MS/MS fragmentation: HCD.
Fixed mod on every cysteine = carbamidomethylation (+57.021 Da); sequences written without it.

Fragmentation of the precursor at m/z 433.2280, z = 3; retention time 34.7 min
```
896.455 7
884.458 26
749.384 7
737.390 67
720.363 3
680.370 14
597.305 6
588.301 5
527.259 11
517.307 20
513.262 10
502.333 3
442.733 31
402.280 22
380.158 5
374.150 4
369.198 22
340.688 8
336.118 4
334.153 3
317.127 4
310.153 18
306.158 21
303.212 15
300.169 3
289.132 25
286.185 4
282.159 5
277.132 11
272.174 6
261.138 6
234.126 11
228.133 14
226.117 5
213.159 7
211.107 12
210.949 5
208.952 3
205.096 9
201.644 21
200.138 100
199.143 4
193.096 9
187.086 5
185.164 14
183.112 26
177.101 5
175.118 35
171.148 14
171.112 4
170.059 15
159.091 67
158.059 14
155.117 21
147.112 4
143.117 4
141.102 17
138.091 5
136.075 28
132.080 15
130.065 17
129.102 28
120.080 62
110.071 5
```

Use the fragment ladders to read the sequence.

Precursor (3+) at m/z 433.2280: neutral mass 1296.662 Da.

Beginning at water plus a proton (19.018), read the y ions from the C-terminus:
y1 175.118: +156.100 = R
y2 303.212: +128.094 = K
y3 402.280: +99.068 = V
y4 517.307: +115.027 = D
y5 680.370: +163.063 = Y
y6 737.390: +57.020 = G
y7 884.458: +147.068 = F
From: last y ion; to: whole peptide (MH+); difference: 413.21 = a gap of unknown composition

These steps get as far as <413.21>FGYDVKR, leaving the gaps open.

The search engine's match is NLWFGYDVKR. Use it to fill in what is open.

Gap 413.21 -> NLW (413.206)
Calculated mass 1296.662 Da; observed 1296.662 Da.

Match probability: 99%
Peak identities:
a(2) 200.138
Imm-W 159.091
y(6) 737.390
Imm-F 120.080
y(1) 175.118
y(7)(2+) 442.733
Imm-Y 136.075
y(7) 884.458
y(3) 402.280
y(6)(2+) 369.198
y(3)(2+) 201.644
internal-WF-CO 306.158
y(4) 517.307
y(2) 303.212
y(5) 680.370
b(2) 228.133
b(2)-NH3 211.107
y(8)-NH3(2+) 527.259
internal-FG 205.096
y(5)(2+) 340.688
internal-LW-CO 272.174
internal-FG-CO 177.101
internal-GYD 336.118
y(2)-NH3 286.185
y(6)-NH3 720.363
internal-WF 334.153
internal-LW 300.169